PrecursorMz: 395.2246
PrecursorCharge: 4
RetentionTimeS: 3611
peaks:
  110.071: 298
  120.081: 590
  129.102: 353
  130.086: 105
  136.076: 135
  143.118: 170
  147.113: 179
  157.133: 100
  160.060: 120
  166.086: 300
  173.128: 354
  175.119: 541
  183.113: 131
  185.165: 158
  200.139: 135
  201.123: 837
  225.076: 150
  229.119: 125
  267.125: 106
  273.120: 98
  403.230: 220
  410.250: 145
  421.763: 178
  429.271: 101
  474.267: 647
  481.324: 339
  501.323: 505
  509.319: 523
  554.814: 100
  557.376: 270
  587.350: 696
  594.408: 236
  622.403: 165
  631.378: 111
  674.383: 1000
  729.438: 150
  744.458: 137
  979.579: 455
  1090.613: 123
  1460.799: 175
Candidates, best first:
1. VQELEHLIDGLRR [probable]
Mods: none
Elemental formula: C68H116N22O21
Monoisotopic mass: 1576.8685 Da
Precursor error: +0.5 ppm
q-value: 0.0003
Neutral mass: 1576.869 Da
Order not shown by the fragments: V1-L4, I8-D9, G10-R12
Fragment annotation: 110.071 [H immonium], 175.119 [y1], 200.139 [a2], 421.763 [y7^2], 501.323 [y4], 554.814 [y9^2], 729.438 [y6], 979.579 [y8], 1090.613 [y9-18], 1460.799 [y12-18]

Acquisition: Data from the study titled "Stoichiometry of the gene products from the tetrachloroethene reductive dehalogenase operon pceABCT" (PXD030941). The peptides come from proteins digested with trypsin. Measured on Orbitrap Exploris 480.